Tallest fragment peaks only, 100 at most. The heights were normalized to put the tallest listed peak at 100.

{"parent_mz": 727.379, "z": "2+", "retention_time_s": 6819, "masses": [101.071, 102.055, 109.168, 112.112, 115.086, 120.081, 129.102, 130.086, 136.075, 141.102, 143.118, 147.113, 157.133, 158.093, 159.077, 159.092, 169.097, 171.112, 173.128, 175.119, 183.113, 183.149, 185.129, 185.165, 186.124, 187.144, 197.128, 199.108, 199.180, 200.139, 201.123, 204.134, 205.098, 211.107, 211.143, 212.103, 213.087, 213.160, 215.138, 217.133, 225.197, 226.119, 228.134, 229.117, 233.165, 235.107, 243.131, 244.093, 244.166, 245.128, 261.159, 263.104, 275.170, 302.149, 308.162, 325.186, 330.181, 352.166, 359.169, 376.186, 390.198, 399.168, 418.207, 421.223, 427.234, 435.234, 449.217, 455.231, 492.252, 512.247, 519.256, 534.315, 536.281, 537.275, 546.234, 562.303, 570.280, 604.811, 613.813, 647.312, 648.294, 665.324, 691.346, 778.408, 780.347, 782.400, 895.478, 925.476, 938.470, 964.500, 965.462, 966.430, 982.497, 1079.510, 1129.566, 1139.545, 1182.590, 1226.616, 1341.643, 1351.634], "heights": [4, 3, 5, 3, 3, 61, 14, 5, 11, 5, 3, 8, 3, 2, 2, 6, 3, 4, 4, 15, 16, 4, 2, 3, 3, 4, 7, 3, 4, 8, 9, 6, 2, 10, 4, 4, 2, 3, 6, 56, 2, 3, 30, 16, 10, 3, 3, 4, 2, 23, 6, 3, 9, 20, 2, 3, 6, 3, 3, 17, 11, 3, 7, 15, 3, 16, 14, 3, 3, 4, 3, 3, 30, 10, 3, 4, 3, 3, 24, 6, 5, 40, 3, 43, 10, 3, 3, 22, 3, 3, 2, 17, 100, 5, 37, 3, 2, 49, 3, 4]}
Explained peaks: none made
Plausible peptides: not identified
Measured neutral mass: 1452.743 Da

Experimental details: Digestion enzyme: trypsin. The mass spectrometer used was Q Exactive Plus, with HCD as the fragmentation method.